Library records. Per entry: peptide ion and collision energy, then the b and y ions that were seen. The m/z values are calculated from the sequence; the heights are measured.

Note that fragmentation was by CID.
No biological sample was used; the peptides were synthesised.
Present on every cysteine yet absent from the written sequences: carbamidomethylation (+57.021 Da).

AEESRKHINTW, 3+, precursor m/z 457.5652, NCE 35
201.09;237 [b2] 205.10;254 [y1]
287.14;4 [b5++] 306.14;179 [y2]
330.13;25 [b3] 335.67;4 [y5++]
351.18;13 [b6++] 399.72;20 [y6++]
420.19;100 [y3] 476.25;246 [b8++]
477.77;24 [y7++] 521.28;188 [y8++]
533.27;385 [y4] 533.28;385 [b9++]
573.26;26 [b5] 583.80;1000 [b10++]
585.80;895 [y9++] 650.33;352 [y10++]
670.33;22 [y5] 701.36;25 [b6]
798.43;2 [y6] 838.42;8 [b7]
951.50;1 [b8] 954.53;1 [y7]

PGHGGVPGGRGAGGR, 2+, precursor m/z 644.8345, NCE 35
292.14;70 [b3] 330.17;45 [b8++]
344.19;20 [y8++] 349.16;115 [b4]
392.71;23 [y9++] 406.18;95 [b5]
417.22;354 [y5] 465.24;155 [b11++]
470.76;252 [y11++] 499.27;324 [y12++]
500.76;61 [b12++] 505.25;1000 [b6]
557.78;237 [b14++] 567.80;710 [y13++]
573.32;269 [y6] 596.31;150 [y14++]
602.30;33 [b7] 630.34;112 [y7]
659.33;40 [b8] 687.36;18 [y8]
716.35;29 [b9] 784.42;525 [y9]
872.45;238 [b10] 883.49;30 [y10]
929.47;37 [b11] 940.51;55 [y11]
997.53;96 [y12] 1000.51;48 [b12]
1114.55;181 [b14]

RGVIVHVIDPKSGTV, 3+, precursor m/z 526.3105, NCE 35
157.10;3 [b3++] 214.13;3 [b2]
219.13;5 [y2] 246.14;4 [y5++]
263.18;1 [b5++] 276.16;1 [y3]
294.67;7 [y6++] 313.20;8 [b3]
331.71;1000 [b6++] 352.18;3 [y7++]
363.19;3 [y4] 381.24;476 [b7++]
408.73;2 [y8++] 426.28;65 [b4]
437.78;105 [b8++] 458.26;24 [y9++]
491.28;14 [y5] 495.30;848 [b9++]
525.35;2 [b5] 543.82;6 [b10++]
576.32;4 [y11++] 588.34;873 [y6]
607.87;37 [b11++] 651.39;11 [b12++]
662.41;235 [b6] 679.90;22 [b13++]
682.40;14 [y13++] 703.36;146 [y7]
710.91;10 [y14++] 730.42;50 [b14++]
761.48;21 [b7] 816.45;304 [y8]
874.56;10 [b8] 915.51;104 [y9]
989.59;35 [b9] 1052.57;3 [y10]
1086.64;1 [b10] 1151.64;1 [y11]

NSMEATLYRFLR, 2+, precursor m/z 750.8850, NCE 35
202.08;3 [b2] 288.20;82 [y2]
333.12;96 [b3] 434.26;79 [y6++]
435.27;235 [y3] 462.17;57 [b4]
484.79;77 [y7++] 520.31;1000 [y8++]
533.20;47 [b5] 533.75;47 [b9++]
584.83;86 [y9++] 591.37;50 [y4]
634.25;48 [b6] 650.35;174 [y10++]
663.83;24 [b11++] 693.86;235 [y11++]
754.44;12 [y5] 867.52;75 [y6]
910.40;31 [b8] 968.57;40 [y7]
1039.60;56 [y8] 1066.50;142 [b9]
1168.65;22 [y9] 1213.57;126 [b10]
1299.69;86 [y10] 1326.65;546 [b11]

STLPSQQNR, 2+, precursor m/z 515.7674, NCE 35
175.12;27 [y1] 189.09;28 [b2]
273.14;4 [y4++] 289.16;28 [y2]
302.17;60 [b3] 365.19;966 [y6++]
399.22;18 [b4] 417.22;58 [y3]
421.73;618 [y7++] 472.25;32 [y8++]
486.26;34 [b5] 545.28;27 [y4]
614.31;24 [b6] 632.31;44 [y5]
729.36;1000 [y6] 742.37;21 [b7]
842.45;52 [y7] 856.42;23 [b8]

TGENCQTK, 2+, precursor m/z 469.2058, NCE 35
147.11;65 [y1] 159.08;367 [b2]
248.16;516 [y2] 268.63;209 [y4++]
288.12;414 [b3] 376.22;800 [y3]
402.16;587 [b4] 418.68;326 [y7++]
536.25;989 [y4] 650.29;1000 [y5]
690.25;47 [b6] 779.34;488 [y6]
791.30;272 [b7] 836.36;61 [y7]

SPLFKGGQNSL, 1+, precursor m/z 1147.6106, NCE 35
333.18;7 [y3] 445.24;290 [b4]
461.24;4 [y4] 518.26;54 [y5]
573.34;329 [b5] 575.28;50 [y6]
630.36;195 [b6] 687.38;162 [b7]
703.37;597 [y7] 815.44;456 [b8]
850.44;1000 [y8] 929.48;510 [b9]
963.53;451 [y9] 1016.52;497 [b10]
1060.58;90 [y10]

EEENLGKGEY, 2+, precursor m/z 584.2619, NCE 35
182.08;223 [y1] 259.09;30 [b2]
277.13;1 [y5++] 311.12;11 [y2]
368.15;82 [y3] 388.14;20 [b3]
390.70;5 [y7++] 400.69;4 [b7++]
429.20;6 [b8++] 455.22;29 [y8++]
493.72;183 [b9++] 496.24;84 [y4]
502.18;39 [b4] 553.26;1000 [y5]
615.26;112 [b5] 666.35;153 [y6]
672.28;15 [b6] 780.39;117 [y7]
800.38;60 [b7] 857.40;26 [b8]
909.43;85 [y8] 986.44;252 [b9]
1038.47;3 [y9]

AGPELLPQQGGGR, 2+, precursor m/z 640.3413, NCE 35
226.12;4 [b3] 232.14;2 [y2]
289.16;5 [y3] 301.65;2 [y6++]
346.18;28 [y4] 350.18;1 [y7++]
355.16;28 [b4] 406.72;1 [y8++]
463.26;1 [y9++] 468.25;126 [b5]
474.24;19 [y5] 576.31;207 [y11++]
581.33;552 [b6] 602.30;13 [y6]
604.82;13 [y12++] 678.38;9 [b7]
699.35;1000 [y7] 806.44;13 [b8]
812.44;294 [y8] 925.52;64 [y9]
934.50;20 [b9] 991.52;5 [b10]
1048.54;4 [b11] 1054.56;6 [y10]
1105.56;3 [b12] 1151.62;1 [y11]
1208.64;1 [y12]